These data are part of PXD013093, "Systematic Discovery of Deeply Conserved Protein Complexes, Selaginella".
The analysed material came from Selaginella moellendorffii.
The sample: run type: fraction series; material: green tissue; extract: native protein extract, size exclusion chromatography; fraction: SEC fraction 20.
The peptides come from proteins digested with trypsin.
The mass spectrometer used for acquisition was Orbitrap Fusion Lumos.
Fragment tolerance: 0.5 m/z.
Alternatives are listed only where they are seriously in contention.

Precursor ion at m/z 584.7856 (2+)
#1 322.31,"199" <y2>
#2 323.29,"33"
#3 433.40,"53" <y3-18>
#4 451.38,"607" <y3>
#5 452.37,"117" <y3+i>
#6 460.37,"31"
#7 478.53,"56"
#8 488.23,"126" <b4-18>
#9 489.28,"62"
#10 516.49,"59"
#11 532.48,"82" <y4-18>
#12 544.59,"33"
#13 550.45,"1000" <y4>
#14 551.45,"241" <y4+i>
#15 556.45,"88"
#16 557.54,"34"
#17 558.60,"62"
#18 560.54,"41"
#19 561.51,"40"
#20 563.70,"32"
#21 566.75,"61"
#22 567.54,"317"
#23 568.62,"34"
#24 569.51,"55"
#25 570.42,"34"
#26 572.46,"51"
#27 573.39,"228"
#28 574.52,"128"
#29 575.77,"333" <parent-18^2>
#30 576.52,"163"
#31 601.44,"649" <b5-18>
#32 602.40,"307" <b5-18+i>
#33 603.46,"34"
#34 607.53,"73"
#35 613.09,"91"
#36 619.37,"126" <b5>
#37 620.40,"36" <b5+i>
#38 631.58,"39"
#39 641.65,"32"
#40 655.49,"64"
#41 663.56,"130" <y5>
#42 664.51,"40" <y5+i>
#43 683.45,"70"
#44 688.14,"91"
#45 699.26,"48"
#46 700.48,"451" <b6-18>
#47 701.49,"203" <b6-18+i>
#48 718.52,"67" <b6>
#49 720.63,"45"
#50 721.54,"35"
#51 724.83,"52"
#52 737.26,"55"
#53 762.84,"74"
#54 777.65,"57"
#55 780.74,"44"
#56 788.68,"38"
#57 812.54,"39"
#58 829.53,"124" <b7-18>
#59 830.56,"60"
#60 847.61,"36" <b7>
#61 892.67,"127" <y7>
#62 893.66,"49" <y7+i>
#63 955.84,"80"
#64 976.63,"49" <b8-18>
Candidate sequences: {"EFDNIVEFR": "almost certain, 99%"}
Theoretical neutral mass: 1167.5560 Da
Precursor mass error: +0.5 ppm
Explained intensity: 65%
Bonds covered: 5 of 8
Observed mass: 1167.557 Da
Residues whose order the peaks leave open: E1-F2, D3-N4, F8-R9